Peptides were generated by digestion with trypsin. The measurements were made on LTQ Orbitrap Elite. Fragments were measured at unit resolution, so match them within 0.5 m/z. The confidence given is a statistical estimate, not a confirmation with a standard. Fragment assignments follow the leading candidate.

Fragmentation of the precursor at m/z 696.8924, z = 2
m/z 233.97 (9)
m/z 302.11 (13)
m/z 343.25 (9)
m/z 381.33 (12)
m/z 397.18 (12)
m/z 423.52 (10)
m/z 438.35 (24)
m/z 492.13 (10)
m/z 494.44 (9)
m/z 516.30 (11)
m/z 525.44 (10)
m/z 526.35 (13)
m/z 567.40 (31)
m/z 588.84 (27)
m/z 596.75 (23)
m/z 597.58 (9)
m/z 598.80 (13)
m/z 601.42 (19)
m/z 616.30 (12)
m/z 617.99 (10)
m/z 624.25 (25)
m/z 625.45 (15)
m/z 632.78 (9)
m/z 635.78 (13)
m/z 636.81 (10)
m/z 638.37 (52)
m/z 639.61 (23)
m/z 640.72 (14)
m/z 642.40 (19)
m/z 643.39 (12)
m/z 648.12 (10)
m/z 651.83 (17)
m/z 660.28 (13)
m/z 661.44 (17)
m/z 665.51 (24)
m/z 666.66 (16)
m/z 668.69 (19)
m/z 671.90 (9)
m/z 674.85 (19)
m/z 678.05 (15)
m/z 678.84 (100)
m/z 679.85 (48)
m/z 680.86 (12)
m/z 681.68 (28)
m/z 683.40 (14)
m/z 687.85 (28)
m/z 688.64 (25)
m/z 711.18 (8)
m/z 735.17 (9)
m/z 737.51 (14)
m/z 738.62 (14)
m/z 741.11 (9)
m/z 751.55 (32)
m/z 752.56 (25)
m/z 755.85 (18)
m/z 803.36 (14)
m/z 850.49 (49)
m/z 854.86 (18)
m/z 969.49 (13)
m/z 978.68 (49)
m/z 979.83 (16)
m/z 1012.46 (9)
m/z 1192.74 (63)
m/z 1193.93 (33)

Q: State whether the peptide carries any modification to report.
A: None.

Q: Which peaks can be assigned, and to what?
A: 381.33 is y3 | 438.35 is y4 | 567.40 is y5 | 638.37 is y6 | 751.55 is y7 | 850.49 is y8 | 978.68 is y9 | 1192.74 is y11 | 642.40 is b6 | 525.44 is b5-H2O | 526.35 is b5-NH3 | 737.51 is b7-H2O | 738.62 is b7-NH3 | 687.85 is p-H2O(2+) | 979.83 is y9 iso1 | 1193.93 is y11 iso1

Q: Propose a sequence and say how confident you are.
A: TVTLQVLAEGFSK
ID confidence: 99%

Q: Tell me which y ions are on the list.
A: y3, y4, y5, y6, y7, y8, y9 and y11.

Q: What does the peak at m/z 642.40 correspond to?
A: At m/z 642.40: b6, corresponding to the first 6 residues (TVTLQV), charge 1+.

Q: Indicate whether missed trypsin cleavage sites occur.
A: Zero.

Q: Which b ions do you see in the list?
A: b6.